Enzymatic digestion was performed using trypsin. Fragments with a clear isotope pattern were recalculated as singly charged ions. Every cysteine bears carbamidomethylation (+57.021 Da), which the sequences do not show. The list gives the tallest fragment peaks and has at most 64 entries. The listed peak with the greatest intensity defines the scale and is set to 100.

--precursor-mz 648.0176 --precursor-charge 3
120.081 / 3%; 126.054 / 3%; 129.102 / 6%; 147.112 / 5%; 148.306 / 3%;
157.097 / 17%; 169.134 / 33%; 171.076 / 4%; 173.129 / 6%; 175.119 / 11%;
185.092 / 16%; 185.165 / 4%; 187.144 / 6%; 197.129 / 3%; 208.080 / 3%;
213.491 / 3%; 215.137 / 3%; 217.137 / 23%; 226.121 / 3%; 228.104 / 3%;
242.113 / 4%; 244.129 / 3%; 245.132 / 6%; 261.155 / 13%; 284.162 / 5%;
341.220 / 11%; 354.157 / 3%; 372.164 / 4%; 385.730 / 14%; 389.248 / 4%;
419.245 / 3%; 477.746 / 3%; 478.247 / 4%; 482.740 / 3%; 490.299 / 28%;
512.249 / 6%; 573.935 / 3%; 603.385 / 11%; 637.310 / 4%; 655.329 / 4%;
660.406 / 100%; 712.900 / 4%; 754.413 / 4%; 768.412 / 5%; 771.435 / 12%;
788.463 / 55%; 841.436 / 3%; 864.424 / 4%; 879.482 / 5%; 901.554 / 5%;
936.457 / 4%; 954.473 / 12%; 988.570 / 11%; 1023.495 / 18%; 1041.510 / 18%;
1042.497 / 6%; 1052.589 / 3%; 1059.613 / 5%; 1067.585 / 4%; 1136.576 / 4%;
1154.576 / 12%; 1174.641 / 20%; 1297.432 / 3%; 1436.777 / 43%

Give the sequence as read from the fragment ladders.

The neutral mass calculated from the precursor m/z 648.0176 and charge 3+ is 1941.031 Da.

y series read C-terminus first; origin at water plus a proton (19.018):
y1 175.119: +156.101 = R
y3 389.248: +214.129 = possibly L/I + T
y4 490.299: +101.051 = T
y5 603.385: +113.086 = L/I
y6 660.406: +57.021 = G
y7 788.463: +128.057 = Q
y8 901.554: +113.091 = L/I
y9 988.570: +87.016 = S
y10 1059.613: +71.043 = A
y11 1174.641: +115.028 = tentatively D
Step from the final y ion to the whole peptide (MH+): 767.40 = a stretch of undetermined residues

Start at 1.007 (a proton) and follow the b series from the N-terminus:
b2 185.092: +184.085 = possibly P + S
b3 284.162: +99.070 = V
b 655.329: +371.167 = a stretch of undetermined residues
b 768.412: +113.083 = L/I
b 954.473: +186.061 = possibly W, or A + D, or E + G
b 1041.510: +87.037 = S
b 1154.576: +113.066 = L/I

Sequence with mass gaps: (184.085 Da)V(371.167 Da)L(115.028 Da)ASLQGLT(214.129 Da)R. Read L as L or I.

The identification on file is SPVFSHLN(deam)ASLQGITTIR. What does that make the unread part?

SP accounts for the 184.085 gap (calc. 184.085).
FSH accounts for the 371.167 gap (calc. 371.159).
N(deam) accounts for the 115.028 gap (calc. 115.027).
TI accounts for the 214.129 gap (calc. 214.132).
Calculated mass 1941.032 Da; observed 1941.031 Da.

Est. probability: 99%
Matched peaks: Imm-F (120.081), a2 (157.097), PV-CO internal (169.134), y1 (175.119), b2 (185.092), IT-CO internal (187.144), PV internal (197.129), IT internal (215.137), b3 (284.162), y7-H2O++ (385.730), y3 (389.248), b9++ (477.746), b9++ M+1 (478.247), y4 (490.299), b10-H2O++ (512.249), y5 (603.385), b6-H2O (637.310), b6 (655.329), y6 (660.406), y13++ (712.900), b7 (768.412), y7-NH3 (771.435), y7 (788.463), y16++ (879.482), y8 (901.554), b9-H2O (936.457), b9 (954.473), y9 (988.570), b10-H2O (1023.495), b10 (1041.510), y10 (1059.613), b11-H2O (1136.576), b11 (1154.576), y11 (1174.641)